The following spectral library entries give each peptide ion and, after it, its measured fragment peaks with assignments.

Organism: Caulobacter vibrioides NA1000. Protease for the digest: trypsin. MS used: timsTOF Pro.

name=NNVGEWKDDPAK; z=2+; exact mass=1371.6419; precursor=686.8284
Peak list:
{212.063, 8} [b2-NH3+], {229.089, 11} [b2+], {268.122, 4}, {275.169, 4}, {283.138, 5},
{300.144, 5}, {315.203, 51} [y3+], {328.166, 6} [b3+], {339.155, 5}, {341.173, 3},
{343.649, 4}, {351.126, 3}, {416.180, 3}, {430.233, 9} [y4+], {470.195, 3},
{507.220, 5}, {514.224, 5} [b5+], {523.748, 4}, {545.238, 4} [WKDD internal], {545.259, 8} [y5+],
{546.264, 8}, {548.749, 4}, {564.759, 5}, {568.261, 5}, {574.287, 4},
{578.263, 5} [b10++], {612.295, 5}, {614.802, 3}, {619.771, 4}, {629.278, 8},
{630.306, 6}, {634.794, 6}, {635.294, 16}, {647.892, 4}, {649.804, 4},
{658.382, 3}, {664.814, 4}, {669.805, 6}, {670.315, 7}, {673.353, 8} [y6+],
{677.816, 16} [prec-H2O++], {689.310, 4}, {713.326, 3}, {727.348, 4}, {731.313, 12},
{783.365, 3}, {831.367, 3}, {831.435, 3}, {857.435, 3}, {859.428, 18} [y7+],
{864.376, 4}, {867.466, 4}, {918.411, 4}, {920.409, 3}, {943.417, 3} [b8+],
{967.453, 5}, {1027.480, 13} [y9-H2O+], {1041.415, 5} [b9-NH3+], {1045.493, 34} [y9+], {1046.464, 6},
{1058.452, 46} [b9+], {1144.566, 5} [y10+], {1354.625, 25}, {1372.648, 100} [prec+]
Match probability: 0.99

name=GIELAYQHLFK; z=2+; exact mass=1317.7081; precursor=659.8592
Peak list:
{272.159, 8} [a3+], {279.132, 7}, {292.127, 7}, {294.174, 6} [y2+], {300.158, 26} [b3+],
{314.170, 8} [ELA internal], {368.183, 12}, {368.210, 6}, {391.237, 11}, {407.260, 7} [y3+],
{413.237, 11} [b4+], {418.736, 8}, {429.193, 6}, {431.233, 6}, {457.193, 7},
{457.278, 6}, {471.728, 6}, {473.236, 6}, {486.243, 6}, {500.223, 11} [AYQH internal],
{500.236, 7}, {510.787, 22}, {511.745, 6}, {517.248, 6}, {521.757, 9},
{527.256, 9}, {534.250, 8}, {537.842, 7}, {542.272, 12} [YQHL internal], {544.319, 37} [y4+],
{565.805, 14} [y9-H2O++], {571.777, 6}, {574.818, 6} [y9++], {575.301, 15}, {577.795, 8} [b10-H2O++],
{581.276, 9}, {586.334, 6}, {596.292, 5}, {599.320, 5}, {611.359, 6},
{613.304, 22}, {618.809, 7}, {654.379, 10}, {672.381, 12} [y5+], {690.340, 15},
{693.311, 5}, {760.378, 11}, {775.390, 6} [b7+], {835.445, 100} [y6+], {874.481, 7},
{888.469, 6}, {906.419, 6}, {906.473, 29} [y7+], {906.496, 16}, {908.481, 20},
{985.485, 5}, {1019.551, 9} [y8+], {1019.584, 13}, {1020.570, 10}, {1021.563, 13},
{1026.546, 9}, {1148.604, 6} [y9+], {1150.620, 7}, {1253.634, 24}
Match probability: 0.85
Could also be: GLELAYQHLFK (0.10)

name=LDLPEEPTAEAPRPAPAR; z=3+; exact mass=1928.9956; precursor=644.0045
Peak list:
{229.116, 5} [b2+], {324.194, 1} [b3-H2O+], {328.148, 1} [EPT internal], {342.204, 1} [b3+], {356.148, 4},
{469.234, 1}, {482.769, 1} [y9++], {511.292, 3} [y5+], {524.275, 2}, {601.325, 2},
{632.337, 2}, {672.854, 1} [y13-H2O++], {673.352, 2} [y13-NH3++], {673.860, 2}, {681.861, 11} [y13++],
{682.383, 1}, {747.427, 1} [y7-NH3+], {749.420, 1}, {754.322, 1}, {777.404, 1},
{786.393, 2} [y15-NH3++], {818.461, 1} [y8-NH3+], {835.480, 2} [y8+], {915.462, 1}, {1233.670, 42} [y12+],
{1285.584, 3}, {1363.717, 13}, {1491.755, 21} [y14+], {1588.807, 100} [y15+], {1591.827, 2},
{1701.887, 17} [y16+], {1701.921, 3}, {1816.909, 6} [y17+]
Match probability: 0.99